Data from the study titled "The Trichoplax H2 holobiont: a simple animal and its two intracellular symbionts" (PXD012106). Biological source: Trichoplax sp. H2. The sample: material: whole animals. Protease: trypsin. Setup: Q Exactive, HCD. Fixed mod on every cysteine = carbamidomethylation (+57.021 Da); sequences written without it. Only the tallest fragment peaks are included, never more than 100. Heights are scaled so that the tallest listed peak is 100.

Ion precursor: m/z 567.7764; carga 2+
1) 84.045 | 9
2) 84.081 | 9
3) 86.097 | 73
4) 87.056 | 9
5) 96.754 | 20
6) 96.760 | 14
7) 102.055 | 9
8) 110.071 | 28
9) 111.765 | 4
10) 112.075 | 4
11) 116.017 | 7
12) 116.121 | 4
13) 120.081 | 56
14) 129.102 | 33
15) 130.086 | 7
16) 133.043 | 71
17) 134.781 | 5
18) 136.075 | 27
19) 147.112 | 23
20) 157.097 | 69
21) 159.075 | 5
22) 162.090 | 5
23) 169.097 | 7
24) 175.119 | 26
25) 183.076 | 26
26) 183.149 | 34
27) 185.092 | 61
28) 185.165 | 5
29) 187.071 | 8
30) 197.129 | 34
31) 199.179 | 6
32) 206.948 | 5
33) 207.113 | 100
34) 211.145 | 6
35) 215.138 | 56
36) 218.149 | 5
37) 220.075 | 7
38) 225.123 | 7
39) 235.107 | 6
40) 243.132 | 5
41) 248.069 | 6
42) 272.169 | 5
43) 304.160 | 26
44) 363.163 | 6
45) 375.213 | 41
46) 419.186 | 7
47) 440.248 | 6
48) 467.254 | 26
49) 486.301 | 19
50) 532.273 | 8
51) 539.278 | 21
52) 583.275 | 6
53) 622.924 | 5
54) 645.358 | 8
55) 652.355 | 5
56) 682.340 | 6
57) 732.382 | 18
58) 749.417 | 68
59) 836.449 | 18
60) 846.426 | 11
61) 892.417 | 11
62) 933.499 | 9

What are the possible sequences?
EICSLLDER (very strong, 99%)

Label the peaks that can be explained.
84.05 Imm-E-18; 86.10 Imm-L/I; 102.06 a1; 133.04 Imm-C(cam); 175.12 y1; 215.14 a2; 225.12 b2-18; 243.13 b2; 304.16 y2; 419.19 y3; 532.27 y4; 645.36 y5; 732.38 y6; 892.42 y7

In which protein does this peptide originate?
Myosin motor domain-containing protein (TRIADDRAFT_49825, B3RJX2, Trichoplax adhaerens), residues 443 to 451.